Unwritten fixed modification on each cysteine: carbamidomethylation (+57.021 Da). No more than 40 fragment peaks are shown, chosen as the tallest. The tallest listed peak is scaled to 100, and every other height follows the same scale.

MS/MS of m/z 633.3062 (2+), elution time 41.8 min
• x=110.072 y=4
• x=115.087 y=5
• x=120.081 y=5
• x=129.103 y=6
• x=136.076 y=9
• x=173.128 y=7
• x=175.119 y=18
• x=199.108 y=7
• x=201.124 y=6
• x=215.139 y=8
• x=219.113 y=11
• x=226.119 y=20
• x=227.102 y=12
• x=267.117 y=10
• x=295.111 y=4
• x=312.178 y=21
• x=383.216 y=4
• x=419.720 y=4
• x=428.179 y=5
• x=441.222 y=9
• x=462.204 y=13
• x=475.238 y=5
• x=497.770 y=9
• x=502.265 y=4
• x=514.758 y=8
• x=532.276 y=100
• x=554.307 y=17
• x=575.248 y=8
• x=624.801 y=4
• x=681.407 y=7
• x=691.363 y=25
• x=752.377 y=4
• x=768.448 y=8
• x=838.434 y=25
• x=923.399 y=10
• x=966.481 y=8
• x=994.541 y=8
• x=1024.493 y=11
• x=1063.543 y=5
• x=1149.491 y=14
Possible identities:
1. SDPQFHLEHR (0.99)
Modifications: none
Elemental formula: C55H80N18O17
Cleavages seen: 8 of 9
From protein: Guanylate cyclase soluble subunit beta-1 (GUCY1B1, Q02153)
Organism: Homo sapiens
Stretches of unproven order: S1-D2
Ions assigned:
H immonium	110.072
F immonium	120.081
y1	175.119
PQ internal	226.119
y2	312.178
y6++	419.720
b4	428.179
y3	441.222
y7-NH3++	475.238
y8++	532.276
y4	554.307
b5	575.248
y5	691.363
PQFHLE internal	752.377
y6	838.434
y7	966.481
y8	1063.543

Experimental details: Source species: Homo sapiens. Fragmentation by HCD.